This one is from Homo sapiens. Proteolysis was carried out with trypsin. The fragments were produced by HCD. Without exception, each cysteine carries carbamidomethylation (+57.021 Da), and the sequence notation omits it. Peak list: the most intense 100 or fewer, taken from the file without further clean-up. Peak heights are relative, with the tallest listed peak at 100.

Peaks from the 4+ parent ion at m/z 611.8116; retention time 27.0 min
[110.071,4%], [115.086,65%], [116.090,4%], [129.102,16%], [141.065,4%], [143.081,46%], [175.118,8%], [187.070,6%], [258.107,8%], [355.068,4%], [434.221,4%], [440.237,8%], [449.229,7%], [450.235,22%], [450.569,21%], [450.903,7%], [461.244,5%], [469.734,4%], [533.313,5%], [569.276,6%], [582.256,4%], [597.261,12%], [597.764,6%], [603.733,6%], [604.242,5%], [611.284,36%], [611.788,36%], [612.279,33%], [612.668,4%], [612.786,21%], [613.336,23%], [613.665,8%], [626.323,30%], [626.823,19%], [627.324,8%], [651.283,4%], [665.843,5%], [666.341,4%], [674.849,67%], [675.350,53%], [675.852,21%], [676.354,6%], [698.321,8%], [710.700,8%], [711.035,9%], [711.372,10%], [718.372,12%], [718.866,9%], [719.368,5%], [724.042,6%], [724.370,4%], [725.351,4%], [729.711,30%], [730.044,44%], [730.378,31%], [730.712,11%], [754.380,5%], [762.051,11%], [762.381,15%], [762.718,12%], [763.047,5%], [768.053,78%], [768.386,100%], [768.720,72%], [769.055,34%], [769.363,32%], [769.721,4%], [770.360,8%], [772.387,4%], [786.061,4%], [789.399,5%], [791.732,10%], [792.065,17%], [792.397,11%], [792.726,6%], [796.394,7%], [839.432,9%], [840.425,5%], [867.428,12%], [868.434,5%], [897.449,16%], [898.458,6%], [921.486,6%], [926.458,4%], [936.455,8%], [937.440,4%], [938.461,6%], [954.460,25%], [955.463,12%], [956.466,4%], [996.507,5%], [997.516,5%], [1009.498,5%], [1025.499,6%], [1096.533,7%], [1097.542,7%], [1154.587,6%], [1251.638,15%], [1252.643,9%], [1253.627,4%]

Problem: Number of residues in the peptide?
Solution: Number of residues: 24.

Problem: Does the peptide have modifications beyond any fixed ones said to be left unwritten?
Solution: Nope.

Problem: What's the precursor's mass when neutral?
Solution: Applying (m/z − 1.00728) × 4 yields 2443.217 Da.

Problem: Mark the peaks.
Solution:
- y1 +R, 175.12
- y3 +HQ, 440.24
- y4 +E, 569.28
- y5 +E, 698.32
- y6 +A, 769.36
- y7 +K, 897.45
- y7++, 449.23
- y8 +V, 996.51
- y10 +GT, 1154.59
- y11 +P, 1251.64
- y11++, 626.32
- y12++ +P, 674.85
- y12+++, 450.24
- y13++ +S, 718.37
- y15++ +AA, 789.40
- y20+++, 710.70
- y21+++ +G, 729.71
- y22+++ +D, 768.05
- y23+++ +A, 791.73
- b2 +AA, 143.08
- b3 +D, 258.11
- b9, 867.43
- b9++, 434.22
- b10 +A, 938.46
- b10++, 469.73
- b11 +A, 1009.50
- b12 +S, 1096.53
- y12-H2O++, 665.84
- a2, 115.09
- a9, 839.43
- AD internal, 187.07
- immonium H, 110.07
- a2 M+1, 116.09
- y12+++ M+1, 450.57
- y12+++ M+2, 450.90
- y11++ M+1, 626.82
- y11++ M+2, 627.32
- y12-H2O++ M+1, 666.34
- y12++ M+1, 675.35
- y12++ M+2, 675.85
- y12++ M+3, 676.35
- y20+++ M+1, 711.04
- y20+++ M+2, 711.37
- y21+++ M+1, 730.04
- y21+++ M+2, 730.38
- y21+++ M+3, 730.71
- y22+++ M+1, 768.39
- y22+++ M+2, 768.72
- y22+++ M+3, 769.06
- y6 M+1, 770.36
- y23+++ M+1, 792.07
- y23+++ M+2, 792.40
- y23+++ M+3, 792.73
- b9 M+1, 868.43
- y7 M+1, 898.46
- y8 M+1, 997.52
- b12 M+1, 1097.54
- y11 M+1, 1252.64

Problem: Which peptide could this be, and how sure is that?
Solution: AADGGERPLAASPPGTVKAEEHQR
Confidence in the match: 0.99